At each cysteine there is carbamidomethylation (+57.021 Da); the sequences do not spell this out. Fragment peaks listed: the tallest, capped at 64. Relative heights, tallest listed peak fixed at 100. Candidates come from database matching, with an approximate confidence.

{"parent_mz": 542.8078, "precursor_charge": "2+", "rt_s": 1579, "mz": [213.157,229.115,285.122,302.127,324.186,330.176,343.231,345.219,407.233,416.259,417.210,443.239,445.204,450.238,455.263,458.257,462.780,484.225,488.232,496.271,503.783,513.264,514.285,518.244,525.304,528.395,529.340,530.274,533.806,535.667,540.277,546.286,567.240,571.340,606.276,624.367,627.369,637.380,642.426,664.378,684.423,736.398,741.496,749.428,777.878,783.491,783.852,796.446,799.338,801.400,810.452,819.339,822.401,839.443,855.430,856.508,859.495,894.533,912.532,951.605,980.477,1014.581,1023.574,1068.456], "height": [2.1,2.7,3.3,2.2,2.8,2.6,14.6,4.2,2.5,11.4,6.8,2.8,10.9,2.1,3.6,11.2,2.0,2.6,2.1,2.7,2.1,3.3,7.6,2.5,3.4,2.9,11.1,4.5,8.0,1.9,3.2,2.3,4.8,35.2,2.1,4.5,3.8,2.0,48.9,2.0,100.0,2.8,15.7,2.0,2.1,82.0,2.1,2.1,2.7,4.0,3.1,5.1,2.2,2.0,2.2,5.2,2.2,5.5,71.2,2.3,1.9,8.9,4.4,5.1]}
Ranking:
1. ATEVLLDPVK - 99%
Modified residues: none
Elemental formula: C49H85N11O16
Calculated monoisotopic mass: 1083.6176 Da
Precursor mass error: -15.2 ppm
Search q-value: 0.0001
Species: Periconia digitata
Observed mass: 1083.601 Da
Residues whose order the peaks leave open: A1-T2, V9-K10
Ion assignments:
mz,ion
213.157,int VL
229.115,int EV
343.231,y3
458.257,y4
496.271,b5-H2O
514.285,b5
533.806,parent-H2O^2
571.340,y5
627.369,b6
684.423,y6
783.491,y7
839.443,b8
912.532,y8

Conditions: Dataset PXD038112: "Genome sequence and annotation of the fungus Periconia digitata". The specimen is from Periconia digitata. Conditions of this sample: strain: Y3 (CNCM I-4278); material: mycelium. Digestion of the proteins employed trypsin. The instrument was timsTOF Pro.